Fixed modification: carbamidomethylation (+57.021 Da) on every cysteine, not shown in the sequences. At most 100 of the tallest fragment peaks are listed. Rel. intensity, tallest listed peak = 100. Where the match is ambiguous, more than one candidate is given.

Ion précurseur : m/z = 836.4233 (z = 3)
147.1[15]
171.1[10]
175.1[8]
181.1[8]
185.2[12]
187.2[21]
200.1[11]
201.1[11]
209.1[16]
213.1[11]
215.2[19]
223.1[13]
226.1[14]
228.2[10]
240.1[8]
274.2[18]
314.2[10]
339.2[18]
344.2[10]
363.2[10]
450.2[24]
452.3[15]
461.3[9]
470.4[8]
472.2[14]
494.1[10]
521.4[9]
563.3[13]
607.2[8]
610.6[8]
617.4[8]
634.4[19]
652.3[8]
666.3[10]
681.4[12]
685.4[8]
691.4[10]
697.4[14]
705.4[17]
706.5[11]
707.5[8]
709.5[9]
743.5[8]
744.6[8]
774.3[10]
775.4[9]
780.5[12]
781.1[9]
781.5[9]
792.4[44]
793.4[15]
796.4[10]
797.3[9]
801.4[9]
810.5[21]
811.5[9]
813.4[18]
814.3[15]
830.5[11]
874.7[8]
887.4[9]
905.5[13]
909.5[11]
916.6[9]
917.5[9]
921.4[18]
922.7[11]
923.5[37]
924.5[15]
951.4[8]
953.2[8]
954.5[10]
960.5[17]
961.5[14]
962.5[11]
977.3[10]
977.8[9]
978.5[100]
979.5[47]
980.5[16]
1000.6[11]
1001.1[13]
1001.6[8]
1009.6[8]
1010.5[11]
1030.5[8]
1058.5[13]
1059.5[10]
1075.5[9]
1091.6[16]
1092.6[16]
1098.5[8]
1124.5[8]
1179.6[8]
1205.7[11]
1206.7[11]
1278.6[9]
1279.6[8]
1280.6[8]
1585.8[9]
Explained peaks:
147.1 y1
187.2 a2
215.2 b2
344.2 b3
363.2 y3
450.2 y4
461.3 y9²⁺
472.2 b4
563.3 y5
634.4 y6
652.3 b11²⁺
697.4 b6
705.4 y7
792.4 y8
810.5 b7
811.5 b7 13C
830.5 precursor-H2O³⁺
905.5 b8-H2O
921.4 y9
923.5 b8
924.5 b8 13C
960.5 y10-H2O
978.5 y10
979.5 y10 13C
1010.5 b9
1091.6 y11
1205.7 y12
Peptide: TLEQPQLISYENLGESAAISSEK (0.99)
PTMs: none; Chemical formula: C108H175N27O41; Bond coverage: 18 of 22; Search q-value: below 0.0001; From protein: Copper-containing nitrite reductase (Nmar_1354, A9A2L1); Residues: 331-353; Species: Nitrosopumilus maritimus; Stretches of unproven order: T1-L2, P5-Q6, Y10-E11, S21-E22

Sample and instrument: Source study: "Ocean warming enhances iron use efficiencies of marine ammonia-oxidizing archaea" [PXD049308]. Sample origin: Nitrosopumilus maritimus SCM1. Experimental condition: strain: SCM1; material: whole cells; medium: trace metal clean medium with 1 mM ammonia. Enzyme used for proteolysis: trypsin. Instrument used: Orbitrap Fusion. Fragment m/z values are accurate only to about 0.5.